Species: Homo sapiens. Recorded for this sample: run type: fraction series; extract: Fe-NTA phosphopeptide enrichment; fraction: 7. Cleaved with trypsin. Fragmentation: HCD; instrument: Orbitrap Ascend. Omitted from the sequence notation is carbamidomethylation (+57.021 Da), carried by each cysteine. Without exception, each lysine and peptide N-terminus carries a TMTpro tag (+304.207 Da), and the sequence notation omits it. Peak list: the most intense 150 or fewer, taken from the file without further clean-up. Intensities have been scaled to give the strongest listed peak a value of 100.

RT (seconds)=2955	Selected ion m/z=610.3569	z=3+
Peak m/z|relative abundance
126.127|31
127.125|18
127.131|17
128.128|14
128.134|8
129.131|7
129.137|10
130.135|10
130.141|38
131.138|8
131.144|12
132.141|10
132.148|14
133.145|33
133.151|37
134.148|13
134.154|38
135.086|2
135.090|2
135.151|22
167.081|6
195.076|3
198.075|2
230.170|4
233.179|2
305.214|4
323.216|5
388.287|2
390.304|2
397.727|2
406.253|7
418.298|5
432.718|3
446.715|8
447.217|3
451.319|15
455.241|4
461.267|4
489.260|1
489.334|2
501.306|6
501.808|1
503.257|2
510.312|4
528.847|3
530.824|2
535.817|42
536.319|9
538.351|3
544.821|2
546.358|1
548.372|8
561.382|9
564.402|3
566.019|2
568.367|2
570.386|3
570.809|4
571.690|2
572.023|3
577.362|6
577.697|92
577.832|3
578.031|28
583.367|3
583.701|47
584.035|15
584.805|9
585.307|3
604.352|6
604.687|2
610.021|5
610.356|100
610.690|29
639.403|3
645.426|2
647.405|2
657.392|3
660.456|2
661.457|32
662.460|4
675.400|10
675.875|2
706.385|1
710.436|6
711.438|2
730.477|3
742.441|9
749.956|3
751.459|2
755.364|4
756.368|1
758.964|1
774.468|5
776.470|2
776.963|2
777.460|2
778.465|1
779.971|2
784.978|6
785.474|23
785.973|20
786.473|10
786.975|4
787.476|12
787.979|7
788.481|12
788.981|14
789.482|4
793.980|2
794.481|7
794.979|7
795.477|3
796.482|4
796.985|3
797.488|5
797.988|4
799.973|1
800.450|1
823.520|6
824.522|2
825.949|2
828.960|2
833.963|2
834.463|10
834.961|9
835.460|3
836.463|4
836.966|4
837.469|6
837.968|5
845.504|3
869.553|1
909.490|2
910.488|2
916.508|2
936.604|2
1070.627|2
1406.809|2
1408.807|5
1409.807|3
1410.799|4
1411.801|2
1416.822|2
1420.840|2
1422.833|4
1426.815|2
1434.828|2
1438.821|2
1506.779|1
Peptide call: LAGEVARS(ph)PLK - 99%
Theoretical neutral mass: 1828.0469 Da; Precursor mass error: +1.1 ppm; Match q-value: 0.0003; Protein match: Membrane protein MLC1 (MLC1, Q15049); Residues: 350-360; Organism: Homo sapiens
Explained peaks:
126.127  reporter ion
127.125  reporter ion
127.131  reporter ion
128.128  reporter ion
128.134  reporter ion
129.131  reporter ion
129.137  reporter ion
130.135  reporter ion
130.141  reporter ion
131.138  reporter ion
131.144  reporter ion
132.141  reporter ion
132.148  reporter ion
133.145  reporter ion
133.151  reporter ion
134.148  reporter ion
134.154  reporter ion
135.151  reporter ion
305.214  whole tag
390.304  a1
418.298  b1
451.319  y1
489.334  b2
501.306  b7^2
501.808  b7^2 M+1
528.847  y7-H3PO4^2
535.817  b8-H3PO4^2
536.319  b8-H3PO4^2 M+1
546.358  b3
564.402  y2
577.697  prec-H3PO4^3
577.832  y7^2
578.031  prec-H3PO4^3 M+1
584.805  b8^2
585.307  b8^2 M+1
604.352  prec-H2O^3
604.687  prec-H2O^3 M+1
610.356  prec^3
610.690  prec^3 M+1
647.405  a4
657.392  b4-H2O
661.457  y3
662.460  y3 M+1
675.400  b4
706.385  y10^2
730.477  y4-H3PO4
774.468  b5
845.504  b6
1070.627  b8-H3PO4